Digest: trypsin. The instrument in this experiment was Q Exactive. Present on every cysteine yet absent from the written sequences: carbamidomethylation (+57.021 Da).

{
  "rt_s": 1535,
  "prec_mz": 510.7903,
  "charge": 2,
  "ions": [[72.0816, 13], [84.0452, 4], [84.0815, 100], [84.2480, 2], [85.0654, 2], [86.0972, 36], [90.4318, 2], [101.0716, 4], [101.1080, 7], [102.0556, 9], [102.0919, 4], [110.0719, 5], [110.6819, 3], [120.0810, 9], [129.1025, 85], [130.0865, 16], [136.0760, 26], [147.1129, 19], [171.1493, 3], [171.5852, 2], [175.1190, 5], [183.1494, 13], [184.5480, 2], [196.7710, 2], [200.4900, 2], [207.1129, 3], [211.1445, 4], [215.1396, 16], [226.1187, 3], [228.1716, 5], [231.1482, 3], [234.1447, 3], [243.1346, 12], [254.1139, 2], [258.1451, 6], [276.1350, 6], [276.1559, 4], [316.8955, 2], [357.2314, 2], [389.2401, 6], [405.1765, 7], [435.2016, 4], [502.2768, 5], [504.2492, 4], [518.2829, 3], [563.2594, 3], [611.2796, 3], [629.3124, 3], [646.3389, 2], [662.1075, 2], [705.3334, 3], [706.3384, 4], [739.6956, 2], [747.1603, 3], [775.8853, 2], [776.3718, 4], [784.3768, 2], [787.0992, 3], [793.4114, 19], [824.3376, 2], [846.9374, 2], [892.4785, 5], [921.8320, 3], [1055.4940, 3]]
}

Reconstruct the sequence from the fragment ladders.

From precursor m/z 510.7903 and charge 2+, the neutral mass comes to 1019.566 Da.

The y series is read from the C-terminus and starts from water plus a proton (19.018):
y1 147.1129: +128.0951 = K
y2 276.1559: +129.0430 = E
y3 389.2401: +113.0842 = L/I
y4 518.2829: +129.0428 = E
y5 646.3389: +128.0560 = Q
y6 793.4114: +147.0725 = F
y7 892.4785: +99.0671 = V
Remaining mass between the last y ion and MH+: 128.09 = K

The matched sequence, KVFQELEK, has a theoretical mass of 1019.565 Da. The mass differences alone cannot distinguish L from I.

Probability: 99%
Annotation:
* 147.1129 = y1
* 276.1559 = y2
* 389.2401 = y3
* 518.2829 = y4
* 646.3389 = y5
* 793.4114 = y6
* 892.4785 = y7
* 228.1716 = b2
* 129.1025 = y1-H2O
* 130.0865 = y1-NH3
* 258.1451 = y2-H2O
* 629.3124 = y5-NH3
* 211.1445 = b2-NH3
* 357.2314 = b3-H2O
* 101.1080 = a1
* 502.2768 = precursor-NH3²⁺
* 405.1765 = int(FQE)
* 504.2492 = int(VFQE)
* 72.0816 = Imm-V
* 84.0452 = Imm-E-H2O
* 84.0815 = Imm-K-NH3
* 86.0972 = Imm-L/I
* 101.0716 = Imm-Q
* 102.0556 = Imm-E
* 120.0810 = Imm-F